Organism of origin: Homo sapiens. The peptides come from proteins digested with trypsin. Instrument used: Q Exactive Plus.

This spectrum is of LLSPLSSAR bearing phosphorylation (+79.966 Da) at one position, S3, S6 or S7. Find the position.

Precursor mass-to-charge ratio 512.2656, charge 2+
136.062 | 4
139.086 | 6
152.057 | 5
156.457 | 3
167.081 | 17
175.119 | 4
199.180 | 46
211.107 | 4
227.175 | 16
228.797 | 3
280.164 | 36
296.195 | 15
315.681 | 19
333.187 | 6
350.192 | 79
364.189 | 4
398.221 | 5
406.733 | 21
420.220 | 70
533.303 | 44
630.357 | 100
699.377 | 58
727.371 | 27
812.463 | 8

The answer is S3, corresponding to LLS(ph)PLSSAR. Agreement with y4 at 420.220, y5 at 533.303 and y6 at 630.357 is found for S3 but not for S6. The fragment evidence, y4 at 420.220, y5 at 533.303 and y6 at 630.357, agrees with S3 but not with S7.

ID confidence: firm, 99%
Assigned peaks: 630.357 -> y6, 350.192 -> y7-H3PO4++, 420.220 -> y4, 699.377 -> y7-H3PO4, 199.180 -> a2, 533.303 -> y5, 406.733 -> y8-H3PO4++, 315.681 -> y6++, 227.175 -> b2, 296.195 -> b3-H3PO4, 812.463 -> y8-H3PO4, 333.187 -> y3, 175.119 -> y1